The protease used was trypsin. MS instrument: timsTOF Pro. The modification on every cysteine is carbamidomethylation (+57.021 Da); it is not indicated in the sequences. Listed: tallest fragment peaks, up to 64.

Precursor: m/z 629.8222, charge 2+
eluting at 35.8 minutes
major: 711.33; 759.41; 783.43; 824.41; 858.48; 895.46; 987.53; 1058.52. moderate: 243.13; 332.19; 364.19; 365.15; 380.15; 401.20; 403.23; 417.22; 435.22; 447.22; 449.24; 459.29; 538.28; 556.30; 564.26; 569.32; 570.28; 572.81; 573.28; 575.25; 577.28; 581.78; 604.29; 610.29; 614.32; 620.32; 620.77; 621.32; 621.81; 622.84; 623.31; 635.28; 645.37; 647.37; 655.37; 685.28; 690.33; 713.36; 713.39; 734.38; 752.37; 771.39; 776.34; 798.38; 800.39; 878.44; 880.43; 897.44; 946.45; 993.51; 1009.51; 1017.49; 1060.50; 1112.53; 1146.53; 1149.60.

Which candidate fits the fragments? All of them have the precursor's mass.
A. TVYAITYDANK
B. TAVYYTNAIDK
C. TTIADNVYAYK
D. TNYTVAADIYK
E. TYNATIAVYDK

Option A. Matched b and y fragment ions: 10 for A, 3 for B, 2 for C, 2 for D and 1 for E.

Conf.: confident, 99%
Fragment assignments: 332.19: y3, 364.19: b3, 380.15: internal TYD, 417.22: b4-H2O, 435.22: b4, 447.22: y4, 610.29: y5, 621.32: parent-NH3 2+, 711.33: y6, 824.41: y7, 878.44: y8-NH3, 895.46: y8, 1058.52: y9, 1112.53: b10